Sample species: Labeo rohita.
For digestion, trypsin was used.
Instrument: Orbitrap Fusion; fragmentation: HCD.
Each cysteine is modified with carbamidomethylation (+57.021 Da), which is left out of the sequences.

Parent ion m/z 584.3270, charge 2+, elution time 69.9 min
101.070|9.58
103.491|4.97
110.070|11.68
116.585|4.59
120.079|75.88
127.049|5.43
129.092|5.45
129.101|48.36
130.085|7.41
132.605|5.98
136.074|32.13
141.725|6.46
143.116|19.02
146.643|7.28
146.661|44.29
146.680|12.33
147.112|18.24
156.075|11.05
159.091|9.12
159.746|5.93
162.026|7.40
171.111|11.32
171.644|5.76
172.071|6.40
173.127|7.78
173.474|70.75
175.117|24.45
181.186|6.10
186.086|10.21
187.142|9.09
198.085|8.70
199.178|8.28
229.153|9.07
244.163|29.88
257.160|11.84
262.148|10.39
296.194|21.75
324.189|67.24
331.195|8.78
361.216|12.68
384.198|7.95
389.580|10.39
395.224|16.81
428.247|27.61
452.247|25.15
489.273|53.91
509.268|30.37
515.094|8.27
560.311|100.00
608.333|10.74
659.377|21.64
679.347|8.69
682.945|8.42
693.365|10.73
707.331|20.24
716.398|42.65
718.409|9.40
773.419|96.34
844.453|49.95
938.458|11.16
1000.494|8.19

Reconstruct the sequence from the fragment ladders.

A neutral mass of 1166.639 Da follows from the precursor at m/z 584.3270 with charge 2+.

y ladder, starting at 19.018 for water plus a proton, read from the C-terminus:
y1 175.117: +156.099 = R
y2 262.148: +87.031 = S
y3 361.216: +99.068 = V
y ion 489.273: +128.057 = a gap that may be Q, or A + G (this step gives no order)
y ion 560.311: +71.038 = A
y ion 659.377: +99.066 = V
y ion 716.398: +57.021 = G
y ion 773.419: +57.021 = G
y ion 844.453: +71.034 = A
Last y ion to whole peptide (MH+): 323.19 = a gap, not read here

The b ions, taken from the N-terminus, build up from a proton (1.007):
b ion 324.189: +323.182 = a gap, not read here
b ion 395.224: +71.035 = A
b ion 452.247: +57.023 = G
b ion 509.268: +57.021 = G
b ion 608.333: +99.065 = V

What the steps support is [gap 323.182]AGGVA[gap 128.057]VSR; they leave the rest open.

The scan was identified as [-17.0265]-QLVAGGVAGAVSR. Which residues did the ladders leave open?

323.182: [-17.0265]-QLV, 323.185 by calculation
128.057: GA, 128.059 by calculation
Peptide mass: 1166.641 Da (calculated).

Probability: 0.99
Assigned peaks:
- y1, 175.117
- y2, 262.148
- y3, 361.216
- y5, 489.273
- y6, 560.311
- y7, 659.377
- y8, 716.398
- y9, 773.419
- y10, 844.453
- b3, 324.189
- b4, 395.224
- b5, 452.247
- b6, 509.268
- b7, 608.333
- a3, 296.194
- VA-28 internal, 143.116
- VA internal, 171.111
- AGG internal, 186.086
- imm(Q), 101.070